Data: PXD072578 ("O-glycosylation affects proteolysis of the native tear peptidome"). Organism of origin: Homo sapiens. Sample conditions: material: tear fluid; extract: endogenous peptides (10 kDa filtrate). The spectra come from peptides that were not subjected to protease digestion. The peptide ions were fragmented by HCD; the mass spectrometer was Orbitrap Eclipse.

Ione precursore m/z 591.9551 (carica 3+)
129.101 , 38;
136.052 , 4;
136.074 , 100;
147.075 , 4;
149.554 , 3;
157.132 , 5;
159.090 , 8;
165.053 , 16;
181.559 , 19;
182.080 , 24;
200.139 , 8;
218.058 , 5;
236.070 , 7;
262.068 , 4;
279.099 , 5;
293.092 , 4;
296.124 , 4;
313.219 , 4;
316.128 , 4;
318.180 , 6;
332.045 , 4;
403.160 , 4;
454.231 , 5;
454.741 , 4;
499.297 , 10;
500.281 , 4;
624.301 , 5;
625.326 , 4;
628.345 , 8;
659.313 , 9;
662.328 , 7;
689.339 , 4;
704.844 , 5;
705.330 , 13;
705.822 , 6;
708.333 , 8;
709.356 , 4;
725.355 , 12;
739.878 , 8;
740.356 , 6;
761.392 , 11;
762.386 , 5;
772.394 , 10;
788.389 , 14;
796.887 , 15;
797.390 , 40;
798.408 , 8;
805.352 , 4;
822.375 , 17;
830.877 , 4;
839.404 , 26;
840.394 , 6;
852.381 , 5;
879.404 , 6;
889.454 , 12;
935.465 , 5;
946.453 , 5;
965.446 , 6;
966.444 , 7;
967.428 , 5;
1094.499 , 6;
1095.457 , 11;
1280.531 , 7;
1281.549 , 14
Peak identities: 182.080 [y1 +Y] | 296.124 [y2 +N] | 624.301 [y5 +RAT] | 725.355 [y6 +T] | 839.404 [y7 +N] | 830.877 [y14++] | 313.219 [b3 +LAK] | 499.297 [b4 +W] | 628.345 [b5 +E] | 772.394 [b7 +SG] | 935.465 [b8 +Y] | 689.339 [b12++] | 739.878 [b13++ +T] | 796.887 [b14++ +N] | 279.099 [y2-NH3] | 708.333 [y6-NH3] | 822.375 [y7-NH3] | 788.389 [b14-NH3++] | 157.132 [a2] | 200.139 [internal AK] | 316.128 [internal WE] | 403.160 [internal WES] | 136.074 [immonium Y] | 159.090 [immonium W]
Best hit: LAKWESGYNTRATNY (99%)
PTMs: none
Formula: C79H116N22O25
Precursor mass error: -2.7 ppm
Explained intensity: 48%
Bond coverage: 11 of 14
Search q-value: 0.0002
Protein's organism: Homo sapiens
Residues whose order the peaks leave open: A2-K3, S6-G7, R11-A12